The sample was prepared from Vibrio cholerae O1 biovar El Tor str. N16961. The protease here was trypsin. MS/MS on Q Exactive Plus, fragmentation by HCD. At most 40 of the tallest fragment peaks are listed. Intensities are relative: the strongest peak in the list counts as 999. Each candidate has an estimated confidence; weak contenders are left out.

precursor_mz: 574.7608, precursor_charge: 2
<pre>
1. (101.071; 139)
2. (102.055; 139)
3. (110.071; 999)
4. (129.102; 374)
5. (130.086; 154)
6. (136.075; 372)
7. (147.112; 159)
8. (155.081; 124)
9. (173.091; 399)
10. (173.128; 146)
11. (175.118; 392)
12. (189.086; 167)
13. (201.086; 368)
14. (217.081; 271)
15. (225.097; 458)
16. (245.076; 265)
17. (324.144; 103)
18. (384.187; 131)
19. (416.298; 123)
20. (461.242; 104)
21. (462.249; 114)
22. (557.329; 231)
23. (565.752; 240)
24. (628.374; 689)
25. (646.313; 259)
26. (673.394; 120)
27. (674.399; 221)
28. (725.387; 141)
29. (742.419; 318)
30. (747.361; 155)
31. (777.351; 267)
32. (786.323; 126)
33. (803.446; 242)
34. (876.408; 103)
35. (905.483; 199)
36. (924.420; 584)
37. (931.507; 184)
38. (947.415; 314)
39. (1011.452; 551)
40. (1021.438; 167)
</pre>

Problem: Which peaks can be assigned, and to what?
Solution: 175.12 y1 +R | 646.31 y6 | 777.35 y7 +M | 924.42 y8 +F | 1011.45 y9 +S | 225.10 b2 +HS | 384.19 y3-NH3 | 565.75 precursor-H2O²⁺ | 102.06 imm E | 110.07 imm H

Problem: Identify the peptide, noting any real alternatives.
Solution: HSFMGSTPER - 99%

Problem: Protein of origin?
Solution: Isochorismate synthase MenF (menF, Q9KQM2), residues 227 to 236.

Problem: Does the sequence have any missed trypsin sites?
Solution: The peptide contains none.

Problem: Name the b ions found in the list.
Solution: b2.